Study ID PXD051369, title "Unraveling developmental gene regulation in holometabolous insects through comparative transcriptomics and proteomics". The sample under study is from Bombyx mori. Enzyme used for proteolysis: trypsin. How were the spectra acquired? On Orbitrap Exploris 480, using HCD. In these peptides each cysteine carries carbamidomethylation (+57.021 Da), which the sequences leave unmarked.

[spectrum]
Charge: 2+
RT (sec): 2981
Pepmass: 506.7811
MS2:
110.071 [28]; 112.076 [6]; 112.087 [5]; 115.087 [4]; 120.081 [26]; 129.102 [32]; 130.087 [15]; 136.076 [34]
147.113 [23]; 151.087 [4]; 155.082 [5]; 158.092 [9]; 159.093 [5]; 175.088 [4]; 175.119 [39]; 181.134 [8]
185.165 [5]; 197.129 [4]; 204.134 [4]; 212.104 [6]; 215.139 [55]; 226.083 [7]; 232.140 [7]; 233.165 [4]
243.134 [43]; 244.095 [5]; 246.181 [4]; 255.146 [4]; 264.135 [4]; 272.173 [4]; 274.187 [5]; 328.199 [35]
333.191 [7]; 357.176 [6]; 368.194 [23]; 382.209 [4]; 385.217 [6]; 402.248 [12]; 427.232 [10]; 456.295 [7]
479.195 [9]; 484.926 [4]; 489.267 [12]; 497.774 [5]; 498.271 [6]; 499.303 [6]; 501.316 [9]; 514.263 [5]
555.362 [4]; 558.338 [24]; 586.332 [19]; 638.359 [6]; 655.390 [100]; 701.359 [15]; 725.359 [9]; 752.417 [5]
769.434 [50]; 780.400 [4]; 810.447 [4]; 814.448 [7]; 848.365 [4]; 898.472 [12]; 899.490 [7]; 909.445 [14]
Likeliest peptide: [Acetyl]-RIDSPNLR [80%]
Neutral mass: 1011.548 Da
Matched peaks:
112.087	immonium R-NH3
158.092	y1-NH3
175.119	y1
385.217	y3-NH3
402.248	y3
427.232	b3
497.774	precursor-H2O²⁺
498.271	precursor-NH3²⁺
499.303	y4
514.263	b4
586.332	y5
701.359	y6
725.359	b6
814.448	y7